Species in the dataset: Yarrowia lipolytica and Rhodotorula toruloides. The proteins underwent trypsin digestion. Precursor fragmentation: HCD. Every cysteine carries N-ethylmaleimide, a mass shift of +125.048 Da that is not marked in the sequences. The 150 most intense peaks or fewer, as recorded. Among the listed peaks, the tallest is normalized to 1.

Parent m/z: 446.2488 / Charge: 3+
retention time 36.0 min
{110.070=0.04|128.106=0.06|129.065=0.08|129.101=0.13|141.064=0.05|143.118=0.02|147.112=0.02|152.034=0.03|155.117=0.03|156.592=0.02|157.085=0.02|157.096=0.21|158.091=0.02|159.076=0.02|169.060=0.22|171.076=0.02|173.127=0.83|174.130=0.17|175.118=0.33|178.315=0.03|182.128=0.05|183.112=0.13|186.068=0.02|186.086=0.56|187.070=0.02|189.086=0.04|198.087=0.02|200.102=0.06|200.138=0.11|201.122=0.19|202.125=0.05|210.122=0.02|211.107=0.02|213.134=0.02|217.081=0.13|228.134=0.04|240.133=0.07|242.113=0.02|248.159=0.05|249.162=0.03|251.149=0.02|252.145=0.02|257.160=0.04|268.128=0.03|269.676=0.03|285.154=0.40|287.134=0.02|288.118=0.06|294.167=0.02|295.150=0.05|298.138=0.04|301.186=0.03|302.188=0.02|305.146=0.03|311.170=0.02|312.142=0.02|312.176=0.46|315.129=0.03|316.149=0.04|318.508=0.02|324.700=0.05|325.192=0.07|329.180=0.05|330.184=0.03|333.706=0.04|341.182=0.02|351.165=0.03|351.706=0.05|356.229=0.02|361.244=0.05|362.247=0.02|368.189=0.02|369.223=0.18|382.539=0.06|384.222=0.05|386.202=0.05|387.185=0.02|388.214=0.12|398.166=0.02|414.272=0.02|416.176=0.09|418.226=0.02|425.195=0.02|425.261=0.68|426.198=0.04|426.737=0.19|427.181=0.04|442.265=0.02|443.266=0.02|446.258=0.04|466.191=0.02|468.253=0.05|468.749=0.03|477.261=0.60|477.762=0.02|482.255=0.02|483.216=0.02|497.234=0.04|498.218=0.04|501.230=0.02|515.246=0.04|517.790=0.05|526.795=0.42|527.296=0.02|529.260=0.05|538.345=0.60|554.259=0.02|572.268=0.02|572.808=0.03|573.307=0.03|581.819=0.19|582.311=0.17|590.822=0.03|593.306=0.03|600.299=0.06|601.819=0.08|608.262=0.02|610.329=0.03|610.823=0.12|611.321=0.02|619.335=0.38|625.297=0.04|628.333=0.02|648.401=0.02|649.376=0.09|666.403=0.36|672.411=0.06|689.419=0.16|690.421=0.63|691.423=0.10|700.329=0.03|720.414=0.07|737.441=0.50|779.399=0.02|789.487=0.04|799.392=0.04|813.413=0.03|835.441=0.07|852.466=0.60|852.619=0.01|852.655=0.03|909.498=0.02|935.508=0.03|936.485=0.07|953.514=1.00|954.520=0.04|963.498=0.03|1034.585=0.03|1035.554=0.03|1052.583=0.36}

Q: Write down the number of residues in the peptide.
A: 12 amino acid residues.

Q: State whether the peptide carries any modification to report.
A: Negative.

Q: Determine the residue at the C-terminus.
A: R (arginine).

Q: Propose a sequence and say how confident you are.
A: VGQVTDAQIIHR (99%)

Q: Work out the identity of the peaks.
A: 110.07 Imm-H | 129.10 a2+ | 156.59 y2++ | 157.10 b2+ | 158.09 y1-NH3+ | 159.08 int DA-CO | 173.13 int VT-CO | 174.13 int VT-CO isotope | 175.12 y1+ | 183.11 int VT-H2O | 186.09 int GQ | 187.07 int DA | 189.09 int TD-CO | 200.10 int AQ | 200.14 int QV-CO | 201.12 int VT | 202.13 int VT isotope | 213.13 y3++ | 217.08 int TD | 228.13 int QV | 251.15 int IH | 257.16 a3+ | 268.13 b3-NH3+ | 269.68 y4++ | 285.15 b3+ | 288.12 int TDA | 294.17 y2-H2O+ | 295.15 y2-NH3+ | 298.14 int VTD-H2O | 311.17 int QVT-H2O | 312.18 y2+ | 315.13 int DAQ | 316.15 int VTD | 325.19 y5-NH3++ | 329.18 int QVT | 333.71 y5++ | 356.23 a4+ | 369.22 y6++ | 384.22 b4+ | 386.20 int GQVT | 387.19 int VTDA | 416.18 int TDAQ | 418.23 y7-NH3++ | 425.26 y3+ | 426.74 y7++ | 477.26 y8++ | 477.76 y8++ isotope | 517.79 y9-H2O++ | 526.80 y9++ | 527.30 y9++ isotope | 538.35 y4+ | 572.81 b11-H2O++ | 573.31 b11-H2O++ isotope | 582.31 y10-NH3++ | 590.82 y10++ | 600.30 b6+ | 610.33 y11-H2O++ | 610.82 y11-NH3++ | 611.32 y11-NH3++ isotope | 619.34 y11++ | 649.38 y5-NH3+ | 666.40 y5+ | 720.41 y6-NH3+ | 737.44 y6+ | 799.39 b8+ | 835.44 y7-NH3+ | 852.47 y7+ | 935.51 y8-H2O+ | 936.49 y8-NH3+ | 953.51 y8+ | 954.52 y8+ isotope | 1035.55 y9-NH3+ | 1052.58 y9+